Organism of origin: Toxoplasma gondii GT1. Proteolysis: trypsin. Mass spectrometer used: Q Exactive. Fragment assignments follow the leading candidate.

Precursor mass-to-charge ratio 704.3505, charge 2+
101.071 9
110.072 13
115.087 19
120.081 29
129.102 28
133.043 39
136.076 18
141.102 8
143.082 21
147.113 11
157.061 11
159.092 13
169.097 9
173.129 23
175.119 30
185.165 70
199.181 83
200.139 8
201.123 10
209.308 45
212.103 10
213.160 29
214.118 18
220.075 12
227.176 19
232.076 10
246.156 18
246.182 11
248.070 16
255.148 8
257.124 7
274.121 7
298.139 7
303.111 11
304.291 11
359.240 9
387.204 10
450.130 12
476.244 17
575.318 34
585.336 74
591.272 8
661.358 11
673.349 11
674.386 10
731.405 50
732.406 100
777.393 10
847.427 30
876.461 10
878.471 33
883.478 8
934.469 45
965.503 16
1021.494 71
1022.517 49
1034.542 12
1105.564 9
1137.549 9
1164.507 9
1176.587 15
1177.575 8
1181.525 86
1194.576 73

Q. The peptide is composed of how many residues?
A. It contains 12 residues.

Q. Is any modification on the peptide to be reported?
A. Yes, the peptide bears carbamidomethylation on C3.

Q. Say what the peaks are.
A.
y1 +R: 175.119
y3 +AI: 359.240
y5 +PE: 585.336
y6 +F: 732.406
y7 +D: 847.427
y8 +S: 934.469
y9 +S: 1021.494
y10 +C(cam): 1181.525
y10^2+: 591.272
b2 +LI: 227.176
b3 +C(cam): 387.204
y10-NH3: 1164.507
a2: 199.181
int. PEA: 298.139
int. C(cam)SSD: 450.130
immonium F: 120.081
immonium C(cam): 133.043

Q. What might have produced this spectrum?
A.
1. LIC(cam)SSDFPEAIR: confident

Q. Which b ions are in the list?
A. b2 and b3.

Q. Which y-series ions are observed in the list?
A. y1, y3, y5, y6, y7, y8, y9 and y10.

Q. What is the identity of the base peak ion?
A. m/z 732.406: y6, the last 6 residues (FPEAIR), charge 1+.

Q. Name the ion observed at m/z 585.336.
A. That's y5 at m/z 585.336, in other words the last 5 residues (PEAIR), charge 1+.